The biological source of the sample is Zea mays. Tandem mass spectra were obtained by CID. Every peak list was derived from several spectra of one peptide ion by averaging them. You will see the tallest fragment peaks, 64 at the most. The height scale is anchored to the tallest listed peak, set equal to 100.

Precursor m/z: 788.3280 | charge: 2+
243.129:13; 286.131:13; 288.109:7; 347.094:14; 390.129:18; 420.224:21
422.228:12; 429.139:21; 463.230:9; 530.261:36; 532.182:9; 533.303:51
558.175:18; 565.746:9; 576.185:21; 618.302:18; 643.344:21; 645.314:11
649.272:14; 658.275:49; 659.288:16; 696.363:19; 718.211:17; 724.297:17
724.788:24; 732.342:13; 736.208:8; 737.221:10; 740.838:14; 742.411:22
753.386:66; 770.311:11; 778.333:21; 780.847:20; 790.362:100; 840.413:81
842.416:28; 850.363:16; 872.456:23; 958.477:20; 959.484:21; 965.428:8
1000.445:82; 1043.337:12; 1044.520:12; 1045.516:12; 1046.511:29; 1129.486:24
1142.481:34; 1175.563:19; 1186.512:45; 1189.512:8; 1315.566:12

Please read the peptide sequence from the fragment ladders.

The precursor is at m/z 788.3280, its charge is 2+, and its neutral mass is 1574.641 Da.

y series, C-terminal end first, starting from the mass of water plus a proton (19.018):
y? 420.224: +401.206 = a stretch of undetermined residues
y? 533.303: +113.079 = L/I
y? 696.363: +163.060 = Y
y? 753.386: +57.023 = G
y? 840.413: +87.027 = S
y? 1000.445: +160.032 = perhaps C + G (order unknown)
y? 1129.486: +129.041 = E
y? 1186.512: +57.026 = G
y? 1315.566: +129.054 = E
MH+ exceeds the last y ion by 260.08, corresponding to perhaps E + M (order unknown)

b ladder, starting at 1.007 for a proton, read from the N-terminus:
b? 390.129: +389.122 = a stretch of undetermined residues
b? 576.185: +186.056 = perhaps A + D, or E + G (order unknown)
b? 736.208: +160.023 = perhaps C + G (order unknown)
b? 1043.337: +307.129 = a stretch of undetermined residues

Result: (260.08 Da)EGE(160.023 Da)SGYL(401.206 Da), incomplete where a mass is shown. Each L may be isoleucine.

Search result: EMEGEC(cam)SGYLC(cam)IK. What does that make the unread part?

EM accounts for the 260.08 gap (calc. 260.083).
C(cam) accounts for the 160.023 gap (calc. 160.031).
C(cam)IK accounts for the 401.206 gap (calc. 401.210).
The peptide's calculated mass is 1574.642 Da.

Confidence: 99%
Fragment matches:
- y(3), 420.224
- y(4), 533.303
- y(5), 696.363
- y(6), 753.386
- y(7), 840.413
- y(8), 1000.445
- y(9), 1129.486
- y(10), 1186.512
- y(11), 1315.566
- y(11)(2+), 658.275
- b(3), 390.129
- b(5), 576.185
- b(6), 736.208
- b(9), 1043.337
- y(11)-18(2+), 649.272
- b(4)-18, 429.139
- b(5)-18, 558.175
- b(6)-18, 718.211
- internal GEC(cam), 347.094